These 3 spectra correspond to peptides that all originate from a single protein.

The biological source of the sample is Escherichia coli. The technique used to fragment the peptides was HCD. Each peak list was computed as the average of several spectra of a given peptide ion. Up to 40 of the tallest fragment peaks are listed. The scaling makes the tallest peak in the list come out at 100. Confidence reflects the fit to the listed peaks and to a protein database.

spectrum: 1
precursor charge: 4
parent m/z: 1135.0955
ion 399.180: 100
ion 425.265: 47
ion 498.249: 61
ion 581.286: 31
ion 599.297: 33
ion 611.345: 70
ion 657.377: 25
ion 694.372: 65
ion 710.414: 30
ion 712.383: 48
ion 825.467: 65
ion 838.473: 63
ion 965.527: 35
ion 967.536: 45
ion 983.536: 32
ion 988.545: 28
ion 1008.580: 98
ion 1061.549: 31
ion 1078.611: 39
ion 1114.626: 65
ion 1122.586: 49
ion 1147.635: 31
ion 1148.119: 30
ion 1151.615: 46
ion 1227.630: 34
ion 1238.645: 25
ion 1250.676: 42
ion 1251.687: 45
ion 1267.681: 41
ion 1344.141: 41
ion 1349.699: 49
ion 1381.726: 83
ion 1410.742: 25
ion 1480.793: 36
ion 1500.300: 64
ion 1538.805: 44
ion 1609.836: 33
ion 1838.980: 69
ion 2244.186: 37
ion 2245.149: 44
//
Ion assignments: y3 425.265, y4 611.345, y5 710.414, y6 838.473, y8 1008.580, y10 1267.681, y11 1381.726, y12 1480.793, y13 1609.836, y18^2 1122.586, y25^2 1500.300, b3 399.180, b4 498.249, b5 599.297, b6 712.383, b7 825.467, b9 983.536, b13 1410.742, b14 1538.805, b21^2 1147.635, b5-H2O 581.286, b6-H2O 694.372, b9-H2O 965.527, b10-H2O 1078.611, int PGFINK 657.377, b21^2 M+1 1148.119
Proposed peptide: NHFVTILGTIQGEQPGFINKVPYNFLEVNMQGIQVWHLR, probability 99%

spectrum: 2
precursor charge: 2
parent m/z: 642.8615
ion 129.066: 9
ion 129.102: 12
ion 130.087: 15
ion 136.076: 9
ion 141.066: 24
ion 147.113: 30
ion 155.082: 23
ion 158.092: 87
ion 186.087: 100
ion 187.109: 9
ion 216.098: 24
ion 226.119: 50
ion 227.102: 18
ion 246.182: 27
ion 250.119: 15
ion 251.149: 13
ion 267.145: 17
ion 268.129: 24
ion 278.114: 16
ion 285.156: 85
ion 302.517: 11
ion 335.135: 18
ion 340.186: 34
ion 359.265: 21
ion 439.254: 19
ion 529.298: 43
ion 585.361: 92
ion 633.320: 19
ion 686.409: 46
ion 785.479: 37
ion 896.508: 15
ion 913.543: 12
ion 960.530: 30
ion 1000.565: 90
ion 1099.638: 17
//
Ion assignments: y1 147.113, y2 246.182, y3 359.265, y5 585.361, y6 686.409, y7 785.479, y8 913.543, y9 1000.565, y10 1099.638, b2 186.087, b3 285.156, y1-H2O 129.102, y1-NH3 130.087, y8-NH3 896.508, b3-H2O 267.145, b3-NH3 268.129, a2 158.092, int VS 187.109, int SQ 216.098, int PE 227.102, int PEL 340.186, int PELV 439.254
Proposed peptide: NAVSQVTPELVK, probability 99%

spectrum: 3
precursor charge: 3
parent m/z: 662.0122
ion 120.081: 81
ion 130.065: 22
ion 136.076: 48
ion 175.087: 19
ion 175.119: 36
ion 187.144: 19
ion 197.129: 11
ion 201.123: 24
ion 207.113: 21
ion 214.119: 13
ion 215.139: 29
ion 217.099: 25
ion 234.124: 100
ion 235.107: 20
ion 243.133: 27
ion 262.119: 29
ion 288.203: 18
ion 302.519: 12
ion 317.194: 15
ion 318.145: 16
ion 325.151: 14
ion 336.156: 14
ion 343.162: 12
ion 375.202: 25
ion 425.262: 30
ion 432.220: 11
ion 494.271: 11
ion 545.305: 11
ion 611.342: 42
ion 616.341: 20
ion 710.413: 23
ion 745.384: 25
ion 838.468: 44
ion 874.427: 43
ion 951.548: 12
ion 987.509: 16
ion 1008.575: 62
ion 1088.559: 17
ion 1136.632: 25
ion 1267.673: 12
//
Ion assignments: y1 175.119, y2 288.203, y3 425.262, y4 611.342, y5 710.413, y6 838.468, y7 951.548, y8 1008.575, y9 1136.632, y10 1267.673, b2 262.119, b3 375.202, a2 234.124, int VN 214.119, int LE-CO 215.139, int LE 243.133, int EVN-H2O 325.151, int EVN 343.162, imm. F 120.081
Proposed peptide: NFLEVNMQGIQVWHLR, probability 99%

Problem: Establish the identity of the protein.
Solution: Outer membrane protein Slp (slp, P37194).

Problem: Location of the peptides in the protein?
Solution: NHFVTILGTIQGEQPGFINKVPYNFLEVNMQGIQVWHLR (109-147), NFLEVNMQGIQVWHLR (132-147), NAVSQVTPELVK (177-188).

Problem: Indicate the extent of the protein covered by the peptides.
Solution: 51 of 188 amino acid residues (27%).